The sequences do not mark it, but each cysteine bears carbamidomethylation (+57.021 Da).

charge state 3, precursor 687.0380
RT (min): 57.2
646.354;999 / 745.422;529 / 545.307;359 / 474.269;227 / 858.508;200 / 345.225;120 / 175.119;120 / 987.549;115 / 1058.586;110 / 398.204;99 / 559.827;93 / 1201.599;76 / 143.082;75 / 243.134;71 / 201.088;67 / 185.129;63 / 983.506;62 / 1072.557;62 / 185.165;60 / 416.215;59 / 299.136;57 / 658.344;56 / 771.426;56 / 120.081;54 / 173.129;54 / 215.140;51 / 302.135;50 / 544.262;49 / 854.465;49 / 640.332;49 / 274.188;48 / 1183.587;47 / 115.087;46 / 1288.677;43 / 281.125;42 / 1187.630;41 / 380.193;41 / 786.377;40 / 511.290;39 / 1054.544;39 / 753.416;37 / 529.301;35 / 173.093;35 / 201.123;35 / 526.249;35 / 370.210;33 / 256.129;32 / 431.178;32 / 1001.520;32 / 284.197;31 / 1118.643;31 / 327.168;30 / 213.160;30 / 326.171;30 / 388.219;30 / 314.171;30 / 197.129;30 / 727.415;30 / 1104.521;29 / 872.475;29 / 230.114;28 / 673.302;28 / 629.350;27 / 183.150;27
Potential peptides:
  AASSVLELTEAELVTAEAVR (high)
Formula: C88H151N23O33; Precursor error: +3.7 ppm; Explained intensity: 86%; Cleavages seen: 17 of 19; Source protein: Cytosolic 10-formyltetrahydrofolate dehydrogenase (ALDH1L1, O75891); Position in protein: 309-328; Protein's organism: Homo sapiens; Precursor neutral mass: 2058.092 Da; Order taken from the database: S4-V5
Assignments: {"175.119": "y1", "274.188": "y2", "345.225": "y3", "474.269": "y4", "545.307": "y5", "646.354": "y6", "745.422": "y7", "858.508": "y8", "987.549": "y9", "1058.586": "y10", "1187.630": "y11", "1288.677": "y12", "143.082": "b2", "230.114": "b3", "416.215": "b5", "529.301": "b6", "658.344": "b7", "771.426": "b8", "872.475": "b9", "1001.520": "b10", "1072.557": "b11", "1201.599": "b12", "727.415": "y7-H2O", "299.136": "b4-H2O", "398.204": "b5-H2O", "511.290": "b6-H2O", "640.332": "b7-H2O", "753.416": "b8-H2O", "854.465": "b9-H2O", "983.506": "b10-H2O", "1054.544": "b11-H2O", "1183.587": "b12-H2O", "115.087": "a2", "388.219": "a5", "173.093": "int TA", "173.129": "int VT-CO", "185.165": "int VL-CO", "197.129": "int LT-H2O", "201.088": "int EA", "201.123": "int VT", "213.160": "int VL", "215.140": "int LT", "243.134": "int LE", "302.135": "int TEA", "314.171": "int AEL", "431.178": "int TEAE"}

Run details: Source species: Homo sapiens. How were the ions fragmented? By HCD.